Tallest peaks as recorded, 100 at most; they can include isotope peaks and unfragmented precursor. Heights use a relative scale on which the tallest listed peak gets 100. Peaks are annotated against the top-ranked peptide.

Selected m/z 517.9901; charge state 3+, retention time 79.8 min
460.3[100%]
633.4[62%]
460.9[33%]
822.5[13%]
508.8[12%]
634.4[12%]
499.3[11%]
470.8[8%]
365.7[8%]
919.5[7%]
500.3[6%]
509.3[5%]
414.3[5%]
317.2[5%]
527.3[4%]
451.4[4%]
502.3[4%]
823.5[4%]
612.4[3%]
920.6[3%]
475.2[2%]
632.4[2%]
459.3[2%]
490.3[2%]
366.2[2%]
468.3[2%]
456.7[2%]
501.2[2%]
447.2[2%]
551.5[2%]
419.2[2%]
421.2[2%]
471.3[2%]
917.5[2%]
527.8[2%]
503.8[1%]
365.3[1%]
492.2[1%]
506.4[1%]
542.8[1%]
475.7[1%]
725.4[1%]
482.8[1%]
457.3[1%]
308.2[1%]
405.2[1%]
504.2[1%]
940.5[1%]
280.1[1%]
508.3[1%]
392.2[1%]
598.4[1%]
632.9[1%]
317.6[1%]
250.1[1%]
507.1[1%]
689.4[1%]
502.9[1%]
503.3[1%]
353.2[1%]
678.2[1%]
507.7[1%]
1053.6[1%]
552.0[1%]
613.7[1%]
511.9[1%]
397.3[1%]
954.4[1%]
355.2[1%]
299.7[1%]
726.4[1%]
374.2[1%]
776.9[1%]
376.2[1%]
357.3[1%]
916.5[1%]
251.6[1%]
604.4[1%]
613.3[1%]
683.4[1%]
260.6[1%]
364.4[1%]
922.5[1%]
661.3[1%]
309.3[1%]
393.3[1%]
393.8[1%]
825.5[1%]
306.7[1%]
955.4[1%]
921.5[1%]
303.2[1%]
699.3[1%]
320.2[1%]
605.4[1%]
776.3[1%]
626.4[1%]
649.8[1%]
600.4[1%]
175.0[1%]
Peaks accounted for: y8++ = 460.3, b3 = 633.4, y7 = 822.5, y9-NH3++ = 508.8, b3 13C = 634.4, y4 = 499.3, b6++ = 470.8, b4++ = 365.7, y8 = 919.5, b5++ = 414.3, b3++ = 317.2, b7++ = 527.3, y8-H2O++ = 451.4, b2-H2O = 502.3, y7 13C = 823.5, y5 = 612.4, y8 13C = 920.6, y5 13C = 613.3
Assignment: [+304.2071]-SQLPPLLPQVR
Reliability: 0.99
Other contenders: none found
Modifications: a TMTpro tag on the N-terminus
Molecular formula: C65[13C]7H123N17[15N]2O18
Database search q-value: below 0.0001

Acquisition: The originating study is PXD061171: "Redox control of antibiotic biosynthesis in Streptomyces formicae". The biological source of the sample is Streptomyces formicae. Proteolytic enzyme: trypsin. Instrument: Orbitrap Eclipse (fragmentation by CID). Fragments were measured at unit resolution, so match them within 0.5 m/z.